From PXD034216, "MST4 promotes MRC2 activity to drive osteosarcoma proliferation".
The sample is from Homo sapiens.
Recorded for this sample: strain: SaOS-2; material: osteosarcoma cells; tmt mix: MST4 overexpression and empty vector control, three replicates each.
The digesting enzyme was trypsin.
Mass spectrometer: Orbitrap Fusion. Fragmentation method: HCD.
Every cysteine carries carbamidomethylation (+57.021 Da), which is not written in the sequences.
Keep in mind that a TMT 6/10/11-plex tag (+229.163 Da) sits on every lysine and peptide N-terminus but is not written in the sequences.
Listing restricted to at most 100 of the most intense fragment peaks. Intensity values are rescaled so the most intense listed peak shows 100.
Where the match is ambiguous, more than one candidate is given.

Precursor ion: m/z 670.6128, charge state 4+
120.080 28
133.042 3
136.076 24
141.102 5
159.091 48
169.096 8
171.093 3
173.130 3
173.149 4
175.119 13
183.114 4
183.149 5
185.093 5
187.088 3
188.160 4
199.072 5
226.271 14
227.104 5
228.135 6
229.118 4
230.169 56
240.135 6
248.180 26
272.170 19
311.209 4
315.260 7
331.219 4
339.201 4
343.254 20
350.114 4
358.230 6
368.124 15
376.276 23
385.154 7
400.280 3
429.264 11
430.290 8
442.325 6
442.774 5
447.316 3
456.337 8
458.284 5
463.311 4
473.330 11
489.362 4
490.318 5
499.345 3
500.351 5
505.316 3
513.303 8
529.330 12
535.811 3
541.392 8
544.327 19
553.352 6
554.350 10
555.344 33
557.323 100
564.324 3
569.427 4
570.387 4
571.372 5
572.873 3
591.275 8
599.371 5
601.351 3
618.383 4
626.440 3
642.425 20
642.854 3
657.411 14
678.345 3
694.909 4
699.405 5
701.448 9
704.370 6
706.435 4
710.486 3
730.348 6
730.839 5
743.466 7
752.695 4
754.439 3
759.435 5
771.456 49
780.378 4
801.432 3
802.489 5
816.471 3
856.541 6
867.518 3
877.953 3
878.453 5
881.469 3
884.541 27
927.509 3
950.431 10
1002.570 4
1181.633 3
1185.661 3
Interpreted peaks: 376.276 y1 +K; 473.330 y2 +P; 572.873 y6^2; 694.909 y8^2 +DE; 759.435 y9^2 +E; 544.327 y10^3 +L; 591.275 b3 +SNC; 704.370 b4 +I; 950.431 b6 +MD; 133.042 C(cam) immonium; 230.169 cleaved tag
Best candidate: SNCIMDVLEDESVQKPK - good, 90%
Mass error: -0.3 ppm
Bonds covered: 9 of 16
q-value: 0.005
Source protein: Outer kinetochore KNL1 complex subunit KNL1 (KNL1, Q8NG31)
Organism: Homo sapiens
Order taken from the database: S1-C3, M5-D6, D10-E11, S12-K15